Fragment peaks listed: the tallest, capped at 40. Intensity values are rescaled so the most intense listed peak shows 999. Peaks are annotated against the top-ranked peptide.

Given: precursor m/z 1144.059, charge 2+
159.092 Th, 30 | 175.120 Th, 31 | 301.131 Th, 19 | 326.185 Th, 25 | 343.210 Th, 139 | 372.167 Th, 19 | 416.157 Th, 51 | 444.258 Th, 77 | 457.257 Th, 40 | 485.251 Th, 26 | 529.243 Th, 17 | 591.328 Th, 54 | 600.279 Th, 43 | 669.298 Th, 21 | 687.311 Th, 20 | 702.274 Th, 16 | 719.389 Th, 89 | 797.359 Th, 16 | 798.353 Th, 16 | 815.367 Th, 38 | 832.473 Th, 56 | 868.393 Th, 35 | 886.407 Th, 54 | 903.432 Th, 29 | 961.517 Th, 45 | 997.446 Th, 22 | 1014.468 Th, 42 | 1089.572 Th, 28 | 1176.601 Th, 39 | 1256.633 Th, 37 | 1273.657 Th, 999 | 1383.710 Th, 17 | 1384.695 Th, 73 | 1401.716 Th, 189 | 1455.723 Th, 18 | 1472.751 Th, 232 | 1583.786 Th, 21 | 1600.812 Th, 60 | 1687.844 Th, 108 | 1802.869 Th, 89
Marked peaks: y1 (175.120); y3 (343.210); y4 (444.258); y5 (591.328); y6 (719.389); y7 (832.473); y8 (961.517); y9 (1089.572); y10 (1176.601); y11 (1273.657); y12 (1401.716); y13 (1472.751); y14 (1600.812); y15 (1687.844); y16 (1802.869); b5 (485.251); b6 (600.279); b7 (687.311); b8 (815.367); b9 (886.407); b10 (1014.468); y3-NH3 (326.185); y11-NH3 (1256.633); y12-H2O (1383.710); y12-NH3 (1384.695); y13-NH3 (1455.723); y14-NH3 (1583.786); b7-H2O (669.298); b8-H2O (797.359); b9-H2O (868.393); b10-NH3 (997.446); a5 (457.257); int(GGW) (301.131); int(GGWD) (416.157); immonium W (159.092)
Peptide call: ALGGWDSQAQPSQEIQFTPAR
How sure: very strong, 99%
Close rivals: none
Theoretical neutral mass: 2286.1029 Da
Share of listed intensity explained: 97%
Cleavages seen: 15 of 20
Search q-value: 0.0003
Protein: Aconitate hydratase (acnA, A0ABY3YWV9)
Protein's organism: Streptomyces rimosus
Residues the ladder does not order: A1-W5, P19-A20

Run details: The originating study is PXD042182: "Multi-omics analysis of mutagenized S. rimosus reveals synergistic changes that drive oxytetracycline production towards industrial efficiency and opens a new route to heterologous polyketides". The sample analysed here came from Streptomyces rimosus subsp. rimosus. Recorded for this sample: material: cells. Proteins were digested with trypsin. Spectra from Q Exactive HF. Fragments with a clear isotope pattern were recalculated as singly charged ions.